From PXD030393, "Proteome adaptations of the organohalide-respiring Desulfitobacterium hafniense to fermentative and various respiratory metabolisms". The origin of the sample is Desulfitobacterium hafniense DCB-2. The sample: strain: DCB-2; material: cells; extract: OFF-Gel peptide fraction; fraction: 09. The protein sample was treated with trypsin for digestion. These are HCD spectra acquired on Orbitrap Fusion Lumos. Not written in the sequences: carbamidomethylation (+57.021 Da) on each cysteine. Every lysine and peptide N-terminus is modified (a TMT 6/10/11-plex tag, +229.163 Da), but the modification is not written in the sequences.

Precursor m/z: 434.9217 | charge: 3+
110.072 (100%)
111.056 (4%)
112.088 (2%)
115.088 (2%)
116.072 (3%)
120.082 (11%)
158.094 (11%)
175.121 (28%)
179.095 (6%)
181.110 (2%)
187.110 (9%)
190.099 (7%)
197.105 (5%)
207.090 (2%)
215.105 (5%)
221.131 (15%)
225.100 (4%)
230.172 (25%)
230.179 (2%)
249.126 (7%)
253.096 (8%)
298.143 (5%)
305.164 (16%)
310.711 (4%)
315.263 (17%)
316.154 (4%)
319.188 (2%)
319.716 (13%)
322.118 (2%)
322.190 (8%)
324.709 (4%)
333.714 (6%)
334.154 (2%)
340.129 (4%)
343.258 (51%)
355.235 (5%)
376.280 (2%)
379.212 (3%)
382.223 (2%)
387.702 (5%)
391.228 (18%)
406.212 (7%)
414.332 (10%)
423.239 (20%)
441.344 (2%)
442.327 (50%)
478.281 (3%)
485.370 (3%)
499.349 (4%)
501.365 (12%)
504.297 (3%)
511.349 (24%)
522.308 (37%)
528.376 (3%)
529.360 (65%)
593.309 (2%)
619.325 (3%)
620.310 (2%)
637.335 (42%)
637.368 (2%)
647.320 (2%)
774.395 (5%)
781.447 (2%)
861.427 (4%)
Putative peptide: LVSHDVTFR 99%
Mods: only the fixed ones
From protein: ABC transporter, CydDC cysteine exporter (CydDC-E) family, permease/ATP-binding protein CydC (Dhaf_1313, B8G251)
Organism: Desulfitobacterium hafniense
Order not shown by the fragments: none
Assignments: 110.07 = immonium H; 529.36 = b3; 343.26 = b1; 442.33 = b2; 637.34 = y5; 522.31 = y4; 175.12 = y1; 230.17 = whole tag; 511.35 = b3-H2O; 423.24 = y3; 391.23 = b5++; 315.26 = a1; 305.16 = y2-NH3; 221.13 = int TF-CO; 501.37 = a3; 158.09 = y1-NH3; 120.08 = immonium F; 414.33 = a2; 187.11 = int VS; 322.19 = y2; 253.10 = int HD; 249.13 = int TF; 406.21 = y3-NH3; 333.71 = b4++; 387.70 = y6++; 197.11 = int SH-CO; 215.11 = int DV; 298.14 = int DVT-H2O; 774.40 = y6; 225.10 = int SH; 861.43 = y7; 316.15 = int DVT; 340.13 = int SHD; 324.71 = b4-H2O++; 504.30 = y4-H2O; 619.33 = y5-H2O; 620.31 = y5-NH3; 781.45 = b5; 112.09 = immonium R-NH3; 382.22 = b5-H2O++; 207.09 = int SH-H2O; 322.12 = int SHD-H2O